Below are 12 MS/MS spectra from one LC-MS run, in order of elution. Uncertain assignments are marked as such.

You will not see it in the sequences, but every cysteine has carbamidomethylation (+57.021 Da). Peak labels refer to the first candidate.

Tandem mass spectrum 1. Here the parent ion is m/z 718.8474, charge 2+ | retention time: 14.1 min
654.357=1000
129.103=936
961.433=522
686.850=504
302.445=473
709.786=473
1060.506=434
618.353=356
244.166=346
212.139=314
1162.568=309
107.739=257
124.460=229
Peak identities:
- y2 +PK, 244.166
- y8, 961.433
- y9 +V, 1060.506
- y1-18, 129.103
- b2-64, 212.139
- precursor-64^2+, 686.850
Top hit: KM(ox)TVTDQVNCPK [high]
Formula: C58H101N17O21S2
Precursor error: +0.2 ppm
Organism: Homo sapiens

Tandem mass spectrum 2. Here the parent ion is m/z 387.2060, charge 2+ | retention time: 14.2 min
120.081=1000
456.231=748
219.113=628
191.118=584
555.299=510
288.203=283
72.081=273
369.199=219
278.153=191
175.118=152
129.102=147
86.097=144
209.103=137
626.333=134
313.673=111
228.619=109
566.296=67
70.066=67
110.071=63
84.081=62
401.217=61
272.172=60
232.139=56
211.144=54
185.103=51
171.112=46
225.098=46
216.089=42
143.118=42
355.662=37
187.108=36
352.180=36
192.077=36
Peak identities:
- y1 +R, 175.118
- y2 +G, 232.139
- y3 +H, 369.199
- y5 +SV, 555.299
- y5^2+, 278.153
- b2 +AF, 219.113
- a2, 191.118
- internal SV, 187.108
- immonium V, 72.081
- immonium H, 110.071
- immonium F, 120.081
Top hit: AFSVHGR [moderate]; alternatively AFVSHGR [very low]
The peaks leave doubt about the order of one residue pair.

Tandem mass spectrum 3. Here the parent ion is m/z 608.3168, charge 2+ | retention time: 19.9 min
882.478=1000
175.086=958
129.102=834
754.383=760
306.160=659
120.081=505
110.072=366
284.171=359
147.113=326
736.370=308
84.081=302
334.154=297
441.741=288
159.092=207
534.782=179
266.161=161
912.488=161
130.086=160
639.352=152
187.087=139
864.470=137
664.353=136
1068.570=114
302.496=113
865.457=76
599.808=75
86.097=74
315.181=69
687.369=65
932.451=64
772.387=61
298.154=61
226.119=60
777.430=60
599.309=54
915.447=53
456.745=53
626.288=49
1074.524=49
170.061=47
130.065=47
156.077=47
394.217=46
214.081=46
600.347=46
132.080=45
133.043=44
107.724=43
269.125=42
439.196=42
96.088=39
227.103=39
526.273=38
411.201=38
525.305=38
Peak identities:
- y1 +K, 147.113
- y2 +H, 284.171
- y5 +NLQ, 639.352
- y6 +D, 754.383
- y7 +K, 882.478
- y7^2+, 441.741
- y8^2+ +W, 534.782
- b2 +FW, 334.154
- b7, 932.451
- y1-18, 129.102
- y1-17, 130.086
- y2-18, 266.161
- y3-18, 394.217
- y6-18, 736.370
- y7-18, 864.470
- y7-17, 865.457
- y8-17^2+, 526.273
- a2, 306.160
- precursor-18^2+, 599.309
- precursor-17^2+, 599.808
- internal WK, 315.181
- immonium K-17, 84.081
- immonium L/I, 86.097
- immonium H, 110.072
- immonium F, 120.081
- immonium W, 159.092
Top hit: FWKDNLQHK [very high]
Formula: C57H82N16O14
Precursor error: -0.5 ppm
Organism: Homo sapiens

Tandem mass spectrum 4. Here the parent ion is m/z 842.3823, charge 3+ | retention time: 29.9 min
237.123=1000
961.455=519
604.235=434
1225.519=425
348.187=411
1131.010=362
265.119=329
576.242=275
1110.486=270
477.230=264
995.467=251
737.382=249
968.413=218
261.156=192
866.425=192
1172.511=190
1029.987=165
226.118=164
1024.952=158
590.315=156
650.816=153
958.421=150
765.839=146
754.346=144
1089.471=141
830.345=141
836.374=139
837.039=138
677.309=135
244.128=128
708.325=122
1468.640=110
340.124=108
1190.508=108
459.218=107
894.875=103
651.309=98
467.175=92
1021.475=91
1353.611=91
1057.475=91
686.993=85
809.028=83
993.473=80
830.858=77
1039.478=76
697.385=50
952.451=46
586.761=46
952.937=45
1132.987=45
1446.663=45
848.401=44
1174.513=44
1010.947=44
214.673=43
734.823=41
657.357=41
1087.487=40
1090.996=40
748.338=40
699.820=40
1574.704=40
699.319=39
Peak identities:
- y2 +NK, 261.156
- y3 +S, 348.187
- y4 +E, 477.230
- y5 +I, 590.315
- y6 +F, 737.382
- y7 +E, 866.425
- y8 +E, 995.467
- y9 +D, 1110.486
- y10 +D, 1225.519
- y11 +K, 1353.611
- y11^2+, 677.309
- b2 +TY, 265.119
- b4 +SD, 467.175
- b5 +H, 604.235
- b8 +PEK, 958.421
- y2-17, 244.128
- y4-18, 459.218
- y7-18, 848.401
- y16-17^2+, 952.451
- b9-18, 1039.478
- b12-17^2+, 699.319
- a2, 237.123
- a5, 576.242
- precursor-17^3+, 836.374
- internal SDH, 340.124
- b12-17^2+ 13C, 699.820
Top hit: TYSDHPEKVNKDDEEFIESNK as its M+1 isotope [high]
Formula: C108H162N28O42

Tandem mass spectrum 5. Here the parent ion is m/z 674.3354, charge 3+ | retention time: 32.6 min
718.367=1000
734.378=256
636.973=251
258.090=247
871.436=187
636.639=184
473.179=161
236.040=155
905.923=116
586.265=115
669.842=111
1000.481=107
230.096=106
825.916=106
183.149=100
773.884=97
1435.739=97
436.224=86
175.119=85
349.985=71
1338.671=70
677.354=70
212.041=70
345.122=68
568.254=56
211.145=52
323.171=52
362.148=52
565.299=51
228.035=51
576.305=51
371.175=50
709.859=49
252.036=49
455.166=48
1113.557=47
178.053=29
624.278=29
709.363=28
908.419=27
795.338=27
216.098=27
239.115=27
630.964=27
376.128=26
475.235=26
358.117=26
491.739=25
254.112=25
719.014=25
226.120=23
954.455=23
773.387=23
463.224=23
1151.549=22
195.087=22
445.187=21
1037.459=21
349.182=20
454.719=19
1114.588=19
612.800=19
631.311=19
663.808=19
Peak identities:
- y1 +R, 175.119
- y3 +SS, 349.182
- y4 +N, 463.224
- y5 +I, 576.305
- y6 +T, 677.354
- y7 +G, 734.378
- y8 +H, 871.436
- y8^2+, 436.224
- y9 +E, 1000.481
- y10 +I, 1113.557
- y12 +PQ, 1338.671
- y12^2+, 669.842
- y13 +P, 1435.739
- y13^2+, 718.367
- y15^2+ +SQ, 825.916
- y16^2+ +C, 905.923
- y17^2+ +P, 954.455
- y17^3+, 636.639
- b2 +IP, 211.145
- b3 +C, 371.175
- b5 +SQ, 586.265
- b8 +PPQ, 908.419
- y9-18^2+, 491.739
- y11-17^2+, 612.800
- y13-18^2+, 709.363
- y13-17^2+, 709.859
- y14-18^2+, 773.387
- y14-17^2+, 773.884
- b5-18, 568.254
- b12-18^2+, 663.808
- a2, 183.149
- internal HG, 195.087
- internal SQ, 216.098
- internal QP, 226.120
- internal PC-28, 230.096
- internal PC, 258.090
- internal QPP, 323.171
- internal PCS, 345.122
- internal CSQ-18, 358.117
- internal CSQ, 376.128
- internal PCSQ, 473.179
- internal PPQIE, 565.299
- y17^3+ 13C, 636.973
Top hit: IPCSQPPQIEHGTINSSR [very high]
Formula: C84H137N27O29S
Precursor error: +2.3 ppm
Organism: Homo sapiens

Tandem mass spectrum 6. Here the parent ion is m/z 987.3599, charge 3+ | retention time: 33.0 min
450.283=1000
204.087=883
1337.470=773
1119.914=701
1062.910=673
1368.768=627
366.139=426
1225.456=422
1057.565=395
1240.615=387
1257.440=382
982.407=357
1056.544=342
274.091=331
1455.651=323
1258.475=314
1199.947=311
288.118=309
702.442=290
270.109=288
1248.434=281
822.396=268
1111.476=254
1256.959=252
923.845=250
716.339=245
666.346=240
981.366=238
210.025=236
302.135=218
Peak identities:
- y3 +FKR, 450.283
- y6 +CPD, 822.396
- y7 +C, 982.407
- y8 +E, 1111.476
- y13^2+, 923.845
- y16^2+ +DYN, 1119.914
- y17^2+ +C, 1199.947
- y18^2+ +N, 1256.959
- b3 +DAT, 288.118
- y18-17^2+, 1248.434
- b3-18, 270.109
- precursor-18^3+, 981.366
Top hit: DATCNCDYNCQHYM(ox)ECCPDFKR [high]
Formula: C117H170N36O43S6
Precursor error: +1.1 ppm
Organism: Homo sapiens

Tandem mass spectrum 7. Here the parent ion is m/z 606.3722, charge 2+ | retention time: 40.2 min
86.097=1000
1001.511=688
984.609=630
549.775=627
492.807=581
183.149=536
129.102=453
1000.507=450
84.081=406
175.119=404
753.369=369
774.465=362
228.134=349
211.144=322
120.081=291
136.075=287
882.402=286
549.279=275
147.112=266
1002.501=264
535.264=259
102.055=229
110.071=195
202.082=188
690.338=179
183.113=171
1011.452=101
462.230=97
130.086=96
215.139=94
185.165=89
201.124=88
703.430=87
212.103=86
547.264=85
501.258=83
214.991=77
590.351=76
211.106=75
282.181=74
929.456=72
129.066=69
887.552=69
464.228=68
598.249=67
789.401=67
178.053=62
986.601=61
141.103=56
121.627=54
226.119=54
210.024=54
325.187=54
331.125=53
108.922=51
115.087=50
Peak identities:
- y1 +K, 147.112
- y5, 590.351
- y6 +L, 703.430
- y7 +A, 774.465
- y8 +L, 887.552
- y9 +P, 984.609
- y9^2+, 492.807
- b2 +IN, 228.134
- b3 +P, 325.187
- y1-18, 129.102
- y1-17, 130.086
- b2-17, 211.106
- internal PLA, 282.181
- immonium K-17, 84.081
- immonium L/I, 86.097
- immonium E, 102.055
Top hit: INPLALKESVK [very high]
Formula: C55H98N14O16
Precursor error: +1.1 ppm
Organism: Homo sapiens

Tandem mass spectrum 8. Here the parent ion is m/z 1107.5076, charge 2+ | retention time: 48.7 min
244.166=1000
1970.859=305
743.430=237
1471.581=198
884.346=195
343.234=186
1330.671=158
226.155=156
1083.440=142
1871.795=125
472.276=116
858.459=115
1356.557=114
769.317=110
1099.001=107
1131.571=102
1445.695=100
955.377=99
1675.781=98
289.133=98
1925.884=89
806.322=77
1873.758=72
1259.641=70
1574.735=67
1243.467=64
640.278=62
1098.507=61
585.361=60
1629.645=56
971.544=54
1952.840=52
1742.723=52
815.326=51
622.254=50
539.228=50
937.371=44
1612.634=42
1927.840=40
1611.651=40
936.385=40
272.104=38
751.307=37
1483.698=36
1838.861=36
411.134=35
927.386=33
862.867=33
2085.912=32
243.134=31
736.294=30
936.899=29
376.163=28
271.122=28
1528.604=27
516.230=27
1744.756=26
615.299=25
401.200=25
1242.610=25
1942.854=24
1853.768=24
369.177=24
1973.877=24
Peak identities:
- y2 +PK, 244.166
- y3 +V, 343.234
- y4 +E, 472.276
- y5 +I, 585.361
- y7 +GT, 743.430
- y8 +D, 858.459
- y9 +I, 971.544
- y10 +C, 1131.571
- y11 +Q, 1259.641
- y12 +A, 1330.671
- y13 +D, 1445.695
- y14 +E, 1574.735
- y15 +T, 1675.781
- y16 +Y, 1838.861
- y17 +S, 1925.884
- y18 +C, 2085.912
- b2 +KC, 289.133
- b3 +S, 376.163
- b4 +Y, 539.228
- b5 +T, 640.278
- b6 +E, 769.317
- b7 +D, 884.346
- b8 +A, 955.377
- b9 +Q, 1083.440
- b10 +C, 1243.467
- b11 +I, 1356.557
- b12 +D, 1471.581
- b12^2+, 736.294
- b13 +G, 1528.604
- b14 +T, 1629.645
- b14^2+, 815.326
- b15 +I, 1742.723
- b16 +E, 1871.795
- b16^2+, 936.385
- b17 +V, 1970.859
- y2-18, 226.155
- y11-17, 1242.610
- b2-18, 271.122
- b2-17, 272.104
- b6-18, 751.307
- b8-18, 937.371
- b14-18, 1611.651
- b14-17, 1612.634
- b14-18^2+, 806.322
- b15-18^2+, 862.867
- b16-18, 1853.768
- b16-18^2+, 927.386
- b17-18, 1952.840
- a17, 1942.854
- precursor-18^2+, 1098.507
- precursor-17^2+, 1099.001
- internal IE, 243.134
- internal GTIE, 401.200
- internal CSY, 411.134
Top hit: KCSYTEDAQCIDGTIEVPK [very high]
Formula: C92H148N24O35S2
Precursor error: +1.2 ppm
Organism: Homo sapiens

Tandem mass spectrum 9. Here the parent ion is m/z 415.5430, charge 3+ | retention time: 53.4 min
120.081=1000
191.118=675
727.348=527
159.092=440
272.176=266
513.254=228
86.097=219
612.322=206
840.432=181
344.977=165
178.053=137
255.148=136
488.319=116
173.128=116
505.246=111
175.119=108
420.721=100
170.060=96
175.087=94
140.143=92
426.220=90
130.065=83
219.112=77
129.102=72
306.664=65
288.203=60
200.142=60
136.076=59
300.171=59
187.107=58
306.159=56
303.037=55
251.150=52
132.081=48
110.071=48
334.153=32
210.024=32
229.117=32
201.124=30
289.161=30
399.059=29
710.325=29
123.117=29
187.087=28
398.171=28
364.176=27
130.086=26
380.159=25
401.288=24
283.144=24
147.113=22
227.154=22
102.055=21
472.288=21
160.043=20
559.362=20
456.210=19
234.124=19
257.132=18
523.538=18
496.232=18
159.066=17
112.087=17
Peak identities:
- y1 +R, 175.119
- y2 +N, 289.161
- y3 +H, 426.220
- y4 +S, 513.254
- y4^2+, 257.132
- y5 +V, 612.322
- y5^2+, 306.664
- y6 +D, 727.348
- y6^2+, 364.176
- y7 +L, 840.432
- y7^2+, 420.721
- b2 +AF, 219.112
- y4-17, 496.232
- y6-17, 710.325
- y8-17^2+, 505.246
- a2, 191.118
- internal VS, 187.107
- internal LD-28, 201.124
- internal LD, 229.117
- internal WL-28, 272.176
- internal WL, 300.171
- internal FW-28, 306.159
- internal FW, 334.153
- immonium L/I, 86.097
- immonium H, 110.071
- immonium R-17, 112.087
- immonium F, 120.081
- immonium W, 159.092
Top hit: AFWLDVSHNR [very high]
Formula: C57H81N17O15
Precursor error: -2.1 ppm
Organism: Homo sapiens

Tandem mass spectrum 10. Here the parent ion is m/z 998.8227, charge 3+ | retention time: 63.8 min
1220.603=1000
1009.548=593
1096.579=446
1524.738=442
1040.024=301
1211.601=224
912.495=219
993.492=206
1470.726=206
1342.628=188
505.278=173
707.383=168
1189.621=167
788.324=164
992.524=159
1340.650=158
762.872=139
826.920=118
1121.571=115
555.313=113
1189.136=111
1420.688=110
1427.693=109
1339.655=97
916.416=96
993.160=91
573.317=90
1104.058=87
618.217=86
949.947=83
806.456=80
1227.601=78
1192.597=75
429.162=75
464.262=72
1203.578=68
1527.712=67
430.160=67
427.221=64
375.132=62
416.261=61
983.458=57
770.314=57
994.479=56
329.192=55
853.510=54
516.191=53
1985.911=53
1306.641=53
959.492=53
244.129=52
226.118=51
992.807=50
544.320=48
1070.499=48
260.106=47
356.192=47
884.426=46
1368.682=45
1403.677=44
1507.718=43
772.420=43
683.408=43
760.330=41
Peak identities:
- y3 +GPR, 329.192
- y5 +ML, 573.317
- y8 +PLE, 912.495
- y9 +P, 1009.548
- y9^2+, 505.278
- y10 +S, 1096.579
- y11 +D, 1211.601
- y12 +E, 1340.650
- y13 +S, 1427.693
- y14 +P, 1524.738
- y14^2+, 762.872
- y15^2+ +K, 826.920
- y16^2+ +D, 884.426
- y19^2+ +PTI, 1040.024
- b3 +GMA, 260.106
- b4 +D, 375.132
- b6 +QD, 618.217
- b8 +GL, 788.324
- b9 +K, 916.416
- b12 +PTI, 1227.601
- b13 +D, 1342.628
- b14 +K, 1470.726
- b18^2+, 949.947
- b19 +S, 1985.911
- y9-17, 992.524
- y14-17, 1507.718
- b8-18, 770.314
- a8, 760.330
- internal DK, 244.129
- internal PTID, 427.221
- internal PSED, 429.162
- internal ADQD, 430.160
- internal PSEDS, 516.191
- internal PTIDK, 555.313
Top hit: GMADQDGLKPTIDKPSEDSPPLEMLGPR [very high]
Formula: C127H208N34O45S2
Precursor error: -0.4 ppm
Organism: Homo sapiens

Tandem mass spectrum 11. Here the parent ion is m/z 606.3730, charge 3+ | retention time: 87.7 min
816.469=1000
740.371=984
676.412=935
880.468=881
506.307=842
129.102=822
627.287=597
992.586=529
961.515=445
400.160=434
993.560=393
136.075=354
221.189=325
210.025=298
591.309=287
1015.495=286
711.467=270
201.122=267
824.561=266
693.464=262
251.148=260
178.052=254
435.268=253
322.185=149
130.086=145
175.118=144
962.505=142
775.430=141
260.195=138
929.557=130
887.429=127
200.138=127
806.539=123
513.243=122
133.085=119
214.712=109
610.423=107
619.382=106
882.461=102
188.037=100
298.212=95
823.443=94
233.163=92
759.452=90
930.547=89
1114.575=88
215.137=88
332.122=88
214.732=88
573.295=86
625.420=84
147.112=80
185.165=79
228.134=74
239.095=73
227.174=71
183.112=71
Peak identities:
- y1 +R, 175.118
- y2 +F, 322.185
- y3 +L, 435.268
- y4 +A, 506.307
- y5 +L, 619.382
- y6 +G, 676.412
- y7 +M(ox), 823.443
- y8 +G, 880.468
- y9 +L, 993.560
- b2 +AK, 200.138
- b6, 610.423
- b7 +T, 711.467
- b8 +L, 824.561
- y8-64, 816.469
- b2-17, 183.112
- b7-18, 693.464
- b8-18, 806.539
- internal LIA, 298.212
Top hit: AKLIALTLLGM(ox)GLALFR [very high]
Formula: C85H149N21O20S
Precursor error: -2.0 ppm
Organism: Homo sapiens

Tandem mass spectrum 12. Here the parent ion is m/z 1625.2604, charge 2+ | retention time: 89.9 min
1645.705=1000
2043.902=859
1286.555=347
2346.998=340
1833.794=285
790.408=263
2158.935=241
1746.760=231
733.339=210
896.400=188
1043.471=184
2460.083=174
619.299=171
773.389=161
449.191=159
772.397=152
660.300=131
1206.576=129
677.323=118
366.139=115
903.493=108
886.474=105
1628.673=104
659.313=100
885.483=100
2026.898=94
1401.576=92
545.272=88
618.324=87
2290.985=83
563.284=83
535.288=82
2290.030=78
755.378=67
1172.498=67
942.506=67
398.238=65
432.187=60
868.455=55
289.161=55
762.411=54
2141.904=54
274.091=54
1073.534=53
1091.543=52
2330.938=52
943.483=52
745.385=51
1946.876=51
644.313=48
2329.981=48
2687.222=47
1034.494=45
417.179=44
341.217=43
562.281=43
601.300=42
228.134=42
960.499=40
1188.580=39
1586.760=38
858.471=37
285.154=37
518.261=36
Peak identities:
- y2 +NR, 289.161
- y3 +C, 449.191
- y4 +L, 562.281
- y5 +G, 619.299
- y6 +N, 733.339
- y7 +Y, 896.400
- y8 +F, 1043.471
- y9 +E, 1172.498
- y10 +N, 1286.555
- y11 +D, 1401.576
- y13 +PF, 1645.705
- y14 +T, 1746.760
- y15 +S, 1833.794
- y16 +L, 1946.876
- y17 +P, 2043.902
- y18 +D, 2158.935
- y19 +M, 2290.030
- y20 +G, 2346.998
- y21 +L, 2460.083
- y23 +NI, 2687.222
- b6, 563.284
- b7 +N, 677.323
- b8 +I, 790.408
- b9 +L, 903.493
- b10 +G, 960.499
- b11 +M, 1091.543
- b12 +D, 1206.576
- y13-17, 1628.673
- y17-17, 2026.898
- y18-17, 2141.904
- y20-17, 2329.981
- b5-18, 432.187
- b6-18, 545.272
- b7-18, 659.313
- b7-17, 660.300
- b8-18, 772.397
- b8-17, 773.389
- b9-18, 885.483
- b9-17, 886.474
- b10-18, 942.506
- b10-17, 943.483
- b11-18, 1073.534
- b12-18, 1188.580
- b16-18, 1586.760
- a6, 535.288
- a8, 762.411
- internal IN, 228.134
- internal GIN, 285.154
- internal INI, 341.217
- internal GINI, 398.238
- internal LGMD, 417.179
Top hit: TAGYGINILGMDPLSTPFDNEFYNGLCNR [very high]
Formula: C143H213N37O46S2
Precursor error: +4.8 ppm
Organism: Homo sapiens

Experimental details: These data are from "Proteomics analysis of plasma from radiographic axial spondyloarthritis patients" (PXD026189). Organism: Homo sapiens. Digestion: trypsin. Data acquired on Q Exactive HF.